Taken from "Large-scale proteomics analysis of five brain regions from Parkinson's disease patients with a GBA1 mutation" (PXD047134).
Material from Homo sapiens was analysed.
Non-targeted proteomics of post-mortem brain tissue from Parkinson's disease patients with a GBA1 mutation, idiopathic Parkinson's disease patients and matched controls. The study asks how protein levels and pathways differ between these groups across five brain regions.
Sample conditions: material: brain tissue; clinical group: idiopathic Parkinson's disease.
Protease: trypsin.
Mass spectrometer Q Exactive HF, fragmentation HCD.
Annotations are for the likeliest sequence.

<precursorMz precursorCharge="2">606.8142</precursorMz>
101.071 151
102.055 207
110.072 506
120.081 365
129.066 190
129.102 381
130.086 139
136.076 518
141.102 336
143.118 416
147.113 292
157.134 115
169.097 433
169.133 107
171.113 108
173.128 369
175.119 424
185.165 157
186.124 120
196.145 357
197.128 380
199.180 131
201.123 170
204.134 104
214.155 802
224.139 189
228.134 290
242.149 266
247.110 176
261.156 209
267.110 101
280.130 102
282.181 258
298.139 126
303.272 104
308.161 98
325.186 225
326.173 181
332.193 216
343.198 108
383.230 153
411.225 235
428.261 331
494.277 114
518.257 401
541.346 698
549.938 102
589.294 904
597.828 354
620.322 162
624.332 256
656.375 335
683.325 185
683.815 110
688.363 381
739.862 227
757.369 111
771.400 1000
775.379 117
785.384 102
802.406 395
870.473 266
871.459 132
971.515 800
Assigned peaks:
147.113 → y1
204.134 → y2
261.156 → y3
332.193 → y4
518.257 → y6
589.294 → y7
688.363 → y8
802.406 → y9
298.139 → b3
411.225 → b4
624.332 → b6
129.102 → y1-18
130.086 → y1-17
186.124 → y2-18
785.384 → y9-17
280.130 → b3-18
383.230 → a4
228.134 → int VAG
101.071 → imm(Q)
102.055 → imm(E)
Peptide: [-17.0265]-QSVLNVAGEAGGK
Estimated probability: 99%
Modified residues: cyclisation to pyroglutamate on the N-terminus; Backbone bonds with an ion: 9 of 12; Protein's organism: Homo sapiens; Neutral mass: 1211.614 Da